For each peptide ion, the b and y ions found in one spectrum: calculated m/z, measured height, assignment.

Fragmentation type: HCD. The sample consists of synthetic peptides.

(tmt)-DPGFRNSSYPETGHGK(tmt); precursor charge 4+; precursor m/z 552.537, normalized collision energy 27
Mz 285.682 Int 52 = y3++; Mz 314.192 Int 13 = y4++; Mz 345.197 Int 100 = b1; Mz 364.716 Int 17 = y5++; Mz 376.276 Int 13 = y1;
Mz 401.724 Int 2 = b5++; Mz 429.238 Int 1 = y6++; Mz 433.297 Int 96 = y2; Mz 477.764 Int 16 = y7++; Mz 499.271 Int 5 = b3;
Mz 502.262 Int 2 = b7++; Mz 545.778 Int 10 = b8++; Mz 559.296 Int 2 = y8++; Mz 570.356 Int 13 = y3; Mz 592.283 Int 4 = b14+++;
Mz 602.812 Int 1 = y9++; Mz 621.650 Int 72 = y15+++; Mz 646.340 Int 6 = b4; Mz 675.836 Int 3 = b10++; Mz 703.349 Int 2 = y11++;
Mz 728.425 Int 8 = y5; Mz 740.357 Int 31 = b11++; Mz 790.881 Int 14 = b12++; Mz 819.391 Int 39 = b13++; Mz 857.468 Int 3 = y6;
Mz 954.521 Int 3 = y7; Mz 1253.611 Int 2 = b9

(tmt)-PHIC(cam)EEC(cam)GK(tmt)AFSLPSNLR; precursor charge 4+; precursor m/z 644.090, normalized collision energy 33
Mz 175.119 Int 11 = y1; Mz 232.645 Int 18 = b2++; Mz 288.203 Int 3 = y2; Mz 289.187 Int 13 = b3++; Mz 293.669 Int 32 = y5++;
Mz 369.202 Int 35 = b4++; Mz 402.246 Int 3 = y3; Mz 433.723 Int 36 = b5++; Mz 464.282 Int 93 = b2; Mz 467.261 Int 1 = y8++;
Mz 489.278 Int 10 = y4; Mz 498.245 Int 37 = b6++; Mz 523.935 Int 35 = b9+++; Mz 547.615 Int 49 = b10+++; Mz 577.366 Int 34 = b3;
Mz 578.260 Int 10 = b7++; Mz 586.331 Int 100 = y5; Mz 596.637 Int 11 = b11+++; Mz 606.771 Int 4 = b8++; Mz 625.648 Int 16 = b12+++;
Mz 666.331 Int 2 = y15+++; Mz 681.409 Int 8 = y10++; Mz 699.415 Int 12 = y6; Mz 709.919 Int 42 = y11++; Mz 737.397 Int 7 = b4;
Mz 785.400 Int 4 = b9++; Mz 786.447 Int 29 = y7; Mz 789.935 Int 48 = y12++; Mz 820.918 Int 7 = b10++; Mz 854.456 Int 32 = y13++;
Mz 866.439 Int 5 = b5; Mz 894.452 Int 4 = b11++; Mz 918.977 Int 23 = y14++; Mz 933.515 Int 11 = y8; Mz 937.968 Int 7 = b12++;
Mz 994.510 Int 4 = b13++; Mz 995.482 Int 10 = b6; Mz 998.993 Int 21 = y15++; Mz 1004.552 Int 7 = y9; Mz 1055.535 Int 2 = y16++

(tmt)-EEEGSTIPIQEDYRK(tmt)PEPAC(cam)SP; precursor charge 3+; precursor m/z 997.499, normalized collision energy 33
Mz 116.071 Int 7 = y1; Mz 203.103 Int 8 = y2; Mz 359.213 Int 20 = b1; Mz 488.255 Int 21 = b2; Mz 531.223 Int 26 = y5;
Mz 617.298 Int 23 = b3; Mz 674.319 Int 14 = b4; Mz 717.374 Int 100 = y10++; Mz 757.319 Int 6 = y7; Mz 761.352 Int 20 = b5;
Mz 774.888 Int 5 = y11++; Mz 862.399 Int 55 = b6; Mz 938.960 Int 7 = b14++; Mz 975.483 Int 66 = b7; Mz 1008.507 Int 33 = y15++;
Mz 1115.572 Int 5 = y17++; Mz 1117.589 Int 6 = b15++; Mz 1187.599 Int 16 = y19++; Mz 1230.637 Int 8 = b17++; Mz 1252.120 Int 7 = y20++;
Mz 1557.748 Int 15 = b12

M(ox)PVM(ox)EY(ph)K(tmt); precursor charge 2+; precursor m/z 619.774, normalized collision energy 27
Mz 245.095 Int 30 = b2; Mz 344.164 Int 69 = b3; Mz 376.276 Int 33 = y1; Mz 448.195 Int 30 = y4++; Mz 491.199 Int 11 = b4;
Mz 497.730 Int 64 = y5++; Mz 546.256 Int 47 = y6++; Mz 619.305 Int 43 = y2; Mz 748.348 Int 32 = y3; Mz 895.383 Int 100 = y4;
Mz 994.452 Int 17 = y5

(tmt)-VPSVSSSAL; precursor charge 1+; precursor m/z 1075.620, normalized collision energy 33
Mz 329.239 Int 100 = b1; Mz 426.291 Int 3 = b2; Mz 464.235 Int 3 = y5; Mz 513.323 Int 15 = b3; Mz 563.304 Int 1 = y6;
Mz 612.392 Int 19 = b4; Mz 699.424 Int 13 = b5; Mz 747.388 Int 32 = y8; Mz 786.456 Int 8 = b6; Mz 873.488 Int 12 = b7;
Mz 944.525 Int 9 = b8

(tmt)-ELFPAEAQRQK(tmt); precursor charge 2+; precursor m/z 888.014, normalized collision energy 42
Mz 359.213 Int 100 = b1; Mz 376.276 Int 14 = y1; Mz 430.269 Int 1 = y5++; Mz 472.297 Int 54 = b2; Mz 504.334 Int 12 = y2;
Mz 578.835 Int 5 = y8++; Mz 619.365 Int 25 = b3; Mz 652.370 Int 2 = y9++; Mz 660.435 Int 3 = y3; Mz 716.418 Int 2 = b4;
Mz 787.455 Int 3 = b5; Mz 788.494 Int 2 = y4; Mz 859.531 Int 12 = y5; Mz 916.498 Int 4 = b6; Mz 987.535 Int 2 = b7;
Mz 988.574 Int 2 = y6; Mz 1059.611 Int 4 = y7; Mz 1115.593 Int 2 = b8; Mz 1156.664 Int 23 = y8; Mz 1303.732 Int 5 = y9;
Mz 1416.816 Int 6 = y10

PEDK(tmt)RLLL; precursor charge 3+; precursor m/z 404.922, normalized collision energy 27
Mz 132.102 Int 6 = y1; Mz 227.103 Int 3 = b2; Mz 245.186 Int 2 = y2; Mz 342.130 Int 1 = b3; Mz 428.248 Int 3 = b5++;
Mz 436.318 Int 19 = y5++; Mz 484.790 Int 8 = b6++; Mz 493.832 Int 40 = y6++; Mz 541.332 Int 14 = b7++; Mz 558.353 Int 100 = y7++

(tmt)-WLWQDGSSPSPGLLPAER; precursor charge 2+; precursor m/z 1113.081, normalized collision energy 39
Mz 175.119 Int 33 = y1; Mz 304.162 Int 2 = y2; Mz 375.199 Int 3 = y3; Mz 416.250 Int 100 = b1; Mz 472.251 Int 45 = y4;
Mz 529.334 Int 72 = b2; Mz 585.336 Int 12 = y5; Mz 698.420 Int 3 = y6; Mz 715.413 Int 23 = b3; Mz 755.441 Int 4 = y7;
Mz 843.471 Int 16 = b4; Mz 852.494 Int 21 = y8; Mz 939.526 Int 3 = y9; Mz 958.498 Int 30 = b5; Mz 1015.520 Int 6 = b6;
Mz 1036.579 Int 28 = y10; Mz 1102.552 Int 11 = b7; Mz 1123.611 Int 10 = y11; Mz 1189.584 Int 11 = b8; Mz 1210.643 Int 5 = y12;
Mz 1267.664 Int 66 = y13; Mz 1373.669 Int 5 = b10; Mz 1382.691 Int 11 = y14; Mz 1510.750 Int 11 = y15; Mz 1640.827 Int 3 = b13;
Mz 1696.829 Int 10 = y16; Mz 1809.913 Int 4 = y17

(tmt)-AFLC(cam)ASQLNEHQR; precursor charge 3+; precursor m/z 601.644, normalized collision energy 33
Mz 175.119 Int 23 = y1; Mz 220.622 Int 12 = y3++; Mz 285.143 Int 1 = y4++; Mz 301.207 Int 8 = b1; Mz 303.178 Int 34 = y2;
Mz 342.165 Int 13 = y5++; Mz 398.707 Int 18 = y6++; Mz 440.236 Int 59 = y3; Mz 448.276 Int 54 = b2; Mz 462.736 Int 5 = y7++;
Mz 506.252 Int 13 = y8++; Mz 541.771 Int 4 = y9++; Mz 561.360 Int 100 = b3; Mz 569.279 Int 26 = y4; Mz 621.786 Int 2 = y10++;
Mz 683.322 Int 100 = y5; Mz 721.390 Int 62 = b4; Mz 750.877 Int 5 = b11++; Mz 792.428 Int 48 = b5; Mz 796.406 Int 66 = y6;
Mz 814.906 Int 4 = b12++; Mz 879.460 Int 24 = b6; Mz 924.465 Int 23 = y7; Mz 1007.518 Int 20 = b7; Mz 1011.497 Int 25 = y8;
Mz 1082.534 Int 11 = y9; Mz 1120.602 Int 3 = b8; Mz 1242.564 Int 2 = y10; Mz 1363.688 Int 3 = b10

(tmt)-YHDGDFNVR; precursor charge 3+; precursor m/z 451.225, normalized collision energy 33
Mz 175.119 Int 44 = y1; Mz 265.650 Int 96 = b2++; Mz 274.187 Int 17 = y2; Mz 323.163 Int 100 = b3++; Mz 351.674 Int 34 = b4++;
Mz 354.177 Int 7 = y6++; Mz 388.230 Int 46 = y3; Mz 393.234 Int 83 = b1; Mz 409.188 Int 79 = b5++; Mz 480.220 Int 7 = y8++;
Mz 482.722 Int 7 = b6++; Mz 530.292 Int 27 = b2; Mz 535.299 Int 83 = y4; Mz 539.743 Int 8 = b7++; Mz 650.326 Int 35 = y5;
Mz 707.347 Int 68 = y6; Mz 817.368 Int 12 = b5; Mz 822.374 Int 50 = y7

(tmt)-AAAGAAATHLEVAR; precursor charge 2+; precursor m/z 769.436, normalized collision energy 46
Mz 175.119 Int 100 = y1; Mz 246.156 Int 9 = y2; Mz 301.207 Int 57 = b1; Mz 345.224 Int 10 = y3; Mz 372.244 Int 37 = b2;
Mz 443.282 Int 15 = b3; Mz 474.267 Int 6 = y4; Mz 476.264 Int 11 = b9++; Mz 500.303 Int 26 = b4; Mz 571.340 Int 39 = b5;
Mz 587.351 Int 7 = y5; Mz 597.327 Int 9 = b11++; Mz 642.377 Int 45 = b6; Mz 713.414 Int 40 = b7; Mz 724.410 Int 10 = y6;
Mz 814.462 Int 36 = b8; Mz 825.458 Int 4 = y7; Mz 967.532 Int 4 = y9; Mz 1038.569 Int 5 = y10; Mz 1095.591 Int 5 = y11;
Mz 1166.628 Int 5 = y12; Mz 1237.665 Int 4 = y13

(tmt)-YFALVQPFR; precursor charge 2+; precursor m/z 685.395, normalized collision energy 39
Mz 175.119 Int 72 = y1; Mz 322.187 Int 2 = y2; Mz 393.234 Int 61 = b1; Mz 419.240 Int 35 = y3; Mz 540.302 Int 41 = b2;
Mz 547.299 Int 9 = y4; Mz 611.339 Int 90 = b3; Mz 646.367 Int 14 = y5; Mz 724.423 Int 100 = b4; Mz 759.451 Int 17 = y6;
Mz 823.492 Int 52 = b5; Mz 830.488 Int 18 = y7; Mz 951.550 Int 32 = b6; Mz 977.557 Int 39 = y8; Mz 1195.671 Int 8 = b8